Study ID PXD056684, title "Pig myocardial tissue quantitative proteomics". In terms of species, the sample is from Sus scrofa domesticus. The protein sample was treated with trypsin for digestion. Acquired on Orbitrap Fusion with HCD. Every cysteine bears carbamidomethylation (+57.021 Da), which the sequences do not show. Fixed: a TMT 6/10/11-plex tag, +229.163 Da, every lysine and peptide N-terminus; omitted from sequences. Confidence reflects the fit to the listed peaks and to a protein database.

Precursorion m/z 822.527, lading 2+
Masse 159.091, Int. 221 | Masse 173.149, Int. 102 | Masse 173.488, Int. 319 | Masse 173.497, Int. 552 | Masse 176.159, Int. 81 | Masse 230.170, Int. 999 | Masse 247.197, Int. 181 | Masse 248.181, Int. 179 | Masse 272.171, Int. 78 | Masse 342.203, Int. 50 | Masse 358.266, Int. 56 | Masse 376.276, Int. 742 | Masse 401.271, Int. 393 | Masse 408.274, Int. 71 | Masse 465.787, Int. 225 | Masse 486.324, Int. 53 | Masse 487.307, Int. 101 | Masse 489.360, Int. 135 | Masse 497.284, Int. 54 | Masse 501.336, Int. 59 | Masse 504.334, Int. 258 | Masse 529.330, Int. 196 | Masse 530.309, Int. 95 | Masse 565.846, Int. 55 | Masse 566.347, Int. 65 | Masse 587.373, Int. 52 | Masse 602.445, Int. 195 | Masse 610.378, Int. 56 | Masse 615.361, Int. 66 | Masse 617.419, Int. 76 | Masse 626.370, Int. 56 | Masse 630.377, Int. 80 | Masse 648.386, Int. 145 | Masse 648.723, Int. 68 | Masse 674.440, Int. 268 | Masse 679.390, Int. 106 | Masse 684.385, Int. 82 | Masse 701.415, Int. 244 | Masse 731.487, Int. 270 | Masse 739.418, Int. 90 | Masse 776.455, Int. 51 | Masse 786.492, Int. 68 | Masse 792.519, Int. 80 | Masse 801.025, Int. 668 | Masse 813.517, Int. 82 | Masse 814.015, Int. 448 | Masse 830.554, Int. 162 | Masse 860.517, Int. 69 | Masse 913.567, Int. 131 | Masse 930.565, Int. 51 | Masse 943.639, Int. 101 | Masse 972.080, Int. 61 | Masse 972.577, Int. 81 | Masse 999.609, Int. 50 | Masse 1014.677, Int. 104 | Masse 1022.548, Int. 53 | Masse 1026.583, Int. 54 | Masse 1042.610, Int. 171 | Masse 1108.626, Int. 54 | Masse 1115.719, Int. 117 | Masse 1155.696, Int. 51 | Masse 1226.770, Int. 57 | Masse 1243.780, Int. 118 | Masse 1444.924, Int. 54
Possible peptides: {"LNMILVQ[Deamidated]ILK": "99%"}
Modified residues: deamidation on Q7 | Molecular formula: C71[13C]8H140N14[15N]2O18S | Monoisotopic mass: 1643.0461 Da | Cleavages seen: 6 of 9 | From protein: Exportin-1 (XPO1, A0A218PI30) | Taxon: Sus scrofa | Residues the ladder does not order: L1-I4
Marked peaks:
* 230.170 = intact tag
* 342.203 = internal LVQ[Deamidated]
* 358.266 = y1-H2O
* 376.276 = y1
* 489.360 = y2
* 602.445 = y3
* 701.415 = b4
* 731.487 = y4
* 813.517 = precursor-H2O++
* 814.015 = precursor-NH3++
* 830.554 = y5
* 913.567 = b6
* 943.639 = y6
* 1042.610 = b7
* 1155.696 = b8